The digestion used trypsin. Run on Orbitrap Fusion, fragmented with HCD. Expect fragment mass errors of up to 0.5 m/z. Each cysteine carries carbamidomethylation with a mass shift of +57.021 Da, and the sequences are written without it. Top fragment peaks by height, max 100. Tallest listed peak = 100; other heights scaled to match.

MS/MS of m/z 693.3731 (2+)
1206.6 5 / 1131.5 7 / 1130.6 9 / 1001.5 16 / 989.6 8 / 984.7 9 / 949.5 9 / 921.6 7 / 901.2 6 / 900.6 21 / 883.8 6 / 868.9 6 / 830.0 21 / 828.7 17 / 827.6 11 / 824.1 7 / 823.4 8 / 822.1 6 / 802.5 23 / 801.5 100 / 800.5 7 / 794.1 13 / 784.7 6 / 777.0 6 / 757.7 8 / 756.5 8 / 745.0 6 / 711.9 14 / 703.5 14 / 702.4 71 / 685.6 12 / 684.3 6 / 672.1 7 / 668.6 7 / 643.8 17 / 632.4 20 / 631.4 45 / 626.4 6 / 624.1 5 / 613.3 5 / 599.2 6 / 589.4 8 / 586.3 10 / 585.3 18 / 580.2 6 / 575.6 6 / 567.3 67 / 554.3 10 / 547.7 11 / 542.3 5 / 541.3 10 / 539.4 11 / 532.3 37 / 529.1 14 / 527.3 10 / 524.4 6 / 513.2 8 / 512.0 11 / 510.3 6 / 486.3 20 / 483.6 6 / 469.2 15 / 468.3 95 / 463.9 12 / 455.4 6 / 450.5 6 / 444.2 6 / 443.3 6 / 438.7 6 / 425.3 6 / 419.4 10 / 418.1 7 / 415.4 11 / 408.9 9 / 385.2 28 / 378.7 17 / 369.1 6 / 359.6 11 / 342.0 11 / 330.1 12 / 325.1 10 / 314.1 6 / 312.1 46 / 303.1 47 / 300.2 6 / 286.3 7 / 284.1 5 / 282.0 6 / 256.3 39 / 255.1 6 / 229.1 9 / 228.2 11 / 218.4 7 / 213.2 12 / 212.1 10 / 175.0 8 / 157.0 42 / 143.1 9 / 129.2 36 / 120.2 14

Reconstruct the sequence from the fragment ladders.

The neutral mass calculated from the precursor m/z 693.3731 and charge 2+ is 1384.732 Da.

y series, read from the C-terminus, starting from water plus a proton (19.018):
y1 175.0: +156.0 = R
y2 303.1: +128.1 = K/Q
y3 418.1: +115.0 = D
y4 532.3: +114.2 = N
y5 631.4: +99.1 = V
y6 702.4: +71.0 = A
y7 801.5: +99.1 = V
y8 900.6: +99.1 = V
y9 1001.5: +100.9 = T
y10 1130.6: +129.1 = E
Last y ion to MH+: 255.1 = a mass that would fit R + V

Take a proton (1.007) as the start and read the b series from the N-terminus:
b2 256.3: +255.3 = a mass that would fit R + V
b3 385.2: +128.9 = E
b4 486.3: +101.1 = T
b5 585.3: +99.0 = V

These steps get as far as {255.3}ETVVAVND(K/Q)R, leaving the gaps open.

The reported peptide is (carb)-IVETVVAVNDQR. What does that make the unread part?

255.3 Da is (carb)-IV, whose residues add up to 255.158.
The whole peptide comes to 1384.731 Da, against 1384.732 measured.

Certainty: 90%
Fragment ions: 129.2 [a1] | 175.0 [y1] | 228.2 [a2] | 256.3 [b2] | 286.3 [y2-NH3] | 303.1 [y2] | 385.2 [b3] | 418.1 [y3] | 468.3 [b4-H2O] | 469.2 [b4-H2O iso1] | 486.3 [b4] | 532.3 [y4] | 567.3 [b5-H2O] | 585.3 [b5] | 613.3 [y5-H2O] | 631.4 [y5] | 632.4 [y5 iso1] | 702.4 [y6] | 703.5 [y6 iso1] | 801.5 [y7] | 802.5 [y7 iso1] | 900.6 [y8] | 1001.5 [y9] | 1130.6 [y10] | 1131.5 [y10 iso1]